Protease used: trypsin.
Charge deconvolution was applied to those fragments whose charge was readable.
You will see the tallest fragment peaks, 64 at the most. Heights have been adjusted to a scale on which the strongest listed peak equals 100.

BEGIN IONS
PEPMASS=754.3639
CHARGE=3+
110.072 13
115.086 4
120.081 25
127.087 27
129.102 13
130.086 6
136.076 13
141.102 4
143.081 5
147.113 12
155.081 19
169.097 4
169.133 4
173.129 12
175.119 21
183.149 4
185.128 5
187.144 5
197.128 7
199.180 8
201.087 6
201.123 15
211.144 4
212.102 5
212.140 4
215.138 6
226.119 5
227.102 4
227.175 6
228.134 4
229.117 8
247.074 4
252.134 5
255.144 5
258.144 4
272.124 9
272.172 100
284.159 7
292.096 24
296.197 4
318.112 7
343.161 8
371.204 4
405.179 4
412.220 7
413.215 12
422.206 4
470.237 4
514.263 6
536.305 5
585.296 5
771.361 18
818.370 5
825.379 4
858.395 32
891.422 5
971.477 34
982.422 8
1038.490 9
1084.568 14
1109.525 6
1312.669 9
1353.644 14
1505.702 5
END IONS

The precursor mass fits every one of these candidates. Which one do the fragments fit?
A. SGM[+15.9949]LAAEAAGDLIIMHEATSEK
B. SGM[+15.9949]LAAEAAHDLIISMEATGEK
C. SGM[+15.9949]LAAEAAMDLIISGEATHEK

C, namely SGM[+15.9949]LAAEAAMDLIISGEATHEK. The number of matched b and y ions is 4 for A, 4 for B and 12 for C.

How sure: confident, 99%
Matched peaks: 110.072 [Imm-H] | 129.102 [y1-H2O] | 130.086 [y1-NH3] | 147.113 [y1] | 258.144 [y2-H2O] | 272.124 [internal AAE] | 292.096 [b3] | 318.112 [internal AMD] | 343.161 [internal AAEA] | 405.179 [b4] | 412.220 [b5-CH4SO] | 413.215 [y3] | 514.263 [y4] | 585.296 [y5] | 771.361 [y7] | 818.370 [b9] | 858.395 [y8] | 971.477 [y9] | 1084.568 [y10] | 1312.669 [y12]